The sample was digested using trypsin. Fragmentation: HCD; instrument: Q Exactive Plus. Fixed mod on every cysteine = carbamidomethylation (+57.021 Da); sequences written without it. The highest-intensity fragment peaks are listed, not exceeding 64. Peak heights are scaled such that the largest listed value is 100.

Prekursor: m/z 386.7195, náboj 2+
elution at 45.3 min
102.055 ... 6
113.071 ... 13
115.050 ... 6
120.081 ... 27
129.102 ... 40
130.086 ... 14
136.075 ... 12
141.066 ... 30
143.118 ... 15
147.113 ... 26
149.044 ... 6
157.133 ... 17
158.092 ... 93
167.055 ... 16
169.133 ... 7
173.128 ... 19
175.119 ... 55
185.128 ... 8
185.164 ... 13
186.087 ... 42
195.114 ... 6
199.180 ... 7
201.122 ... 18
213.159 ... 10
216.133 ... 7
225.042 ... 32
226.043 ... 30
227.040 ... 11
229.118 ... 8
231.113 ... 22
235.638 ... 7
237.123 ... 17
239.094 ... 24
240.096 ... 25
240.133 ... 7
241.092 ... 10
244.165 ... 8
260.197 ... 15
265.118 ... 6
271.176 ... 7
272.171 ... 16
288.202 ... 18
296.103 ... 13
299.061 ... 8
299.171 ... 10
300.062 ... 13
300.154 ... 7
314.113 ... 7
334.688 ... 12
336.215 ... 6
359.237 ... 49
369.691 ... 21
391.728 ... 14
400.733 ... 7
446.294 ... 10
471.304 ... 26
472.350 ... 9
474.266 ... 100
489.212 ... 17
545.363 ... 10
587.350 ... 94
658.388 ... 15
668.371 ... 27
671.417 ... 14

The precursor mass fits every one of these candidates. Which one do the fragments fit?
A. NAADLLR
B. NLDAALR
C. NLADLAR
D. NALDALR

D fits best.

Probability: 98%
Peaks accounted for:
ion	m/z
a2	158.092
y1	175.119
b2	186.087
a3	271.176
y2	288.202
b3	299.171
ALD internal	300.154
y3	359.237
y4	474.266
y5	587.350
y6	658.388